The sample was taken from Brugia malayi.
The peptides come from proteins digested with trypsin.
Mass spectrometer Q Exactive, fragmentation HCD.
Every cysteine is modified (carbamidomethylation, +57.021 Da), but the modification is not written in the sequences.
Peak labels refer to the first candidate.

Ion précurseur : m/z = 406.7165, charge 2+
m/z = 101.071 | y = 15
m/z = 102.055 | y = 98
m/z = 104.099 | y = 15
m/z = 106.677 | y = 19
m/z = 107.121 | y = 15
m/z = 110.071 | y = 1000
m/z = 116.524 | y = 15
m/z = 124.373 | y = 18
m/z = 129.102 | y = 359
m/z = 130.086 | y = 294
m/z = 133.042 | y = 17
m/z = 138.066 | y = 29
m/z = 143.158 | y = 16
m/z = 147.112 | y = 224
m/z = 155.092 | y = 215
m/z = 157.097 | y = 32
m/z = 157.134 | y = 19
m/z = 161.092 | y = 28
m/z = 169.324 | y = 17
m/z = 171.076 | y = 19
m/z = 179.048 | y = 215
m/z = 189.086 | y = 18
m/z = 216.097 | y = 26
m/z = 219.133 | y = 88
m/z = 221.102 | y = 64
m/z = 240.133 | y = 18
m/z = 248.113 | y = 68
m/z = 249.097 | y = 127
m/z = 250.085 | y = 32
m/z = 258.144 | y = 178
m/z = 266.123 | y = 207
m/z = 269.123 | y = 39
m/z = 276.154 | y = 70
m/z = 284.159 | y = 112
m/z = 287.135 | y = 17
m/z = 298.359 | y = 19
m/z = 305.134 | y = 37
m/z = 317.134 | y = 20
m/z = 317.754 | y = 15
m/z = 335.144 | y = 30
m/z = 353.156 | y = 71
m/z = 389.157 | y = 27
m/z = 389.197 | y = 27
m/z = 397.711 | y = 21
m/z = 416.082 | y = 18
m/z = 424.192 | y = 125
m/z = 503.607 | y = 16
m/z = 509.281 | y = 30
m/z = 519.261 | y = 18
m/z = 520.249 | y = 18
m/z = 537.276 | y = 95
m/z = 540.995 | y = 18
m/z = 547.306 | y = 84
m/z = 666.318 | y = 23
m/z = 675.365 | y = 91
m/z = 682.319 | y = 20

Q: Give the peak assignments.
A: 147.112 (y1) | 276.154 (y2) | 547.306 (y5) | 675.365 (y6) | 266.123 (b2) | 353.156 (b3) | 424.192 (b4) | 537.276 (b5) | 666.318 (b6) | 129.102 (y1-H2O) | 130.086 (y1-NH3) | 258.144 (y2-H2O) | 248.113 (b2-H2O) | 249.097 (b2-NH3) | 335.144 (b3-H2O) | 519.261 (b5-H2O) | 520.249 (b5-NH3) | 509.281 (a5) | 397.711 (prec-H2O²⁺) | 216.097 (internal QS) | 269.123 (internal QSA-H2O) | 287.135 (internal QSA) | 101.071 (Q immonium) | 102.055 (E immonium) | 110.071 (H immonium)

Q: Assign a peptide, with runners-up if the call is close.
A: HQSAIEK
Certainty: 99%

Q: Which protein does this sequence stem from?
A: Receptor expression-enhancing protein (Bma-yop-1, A0A0I9N7K9), residues 152 to 158.

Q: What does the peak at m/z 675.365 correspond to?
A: Ion y6 is the peak at m/z 675.365: the last 6 residues (QSAIEK), charge 1+.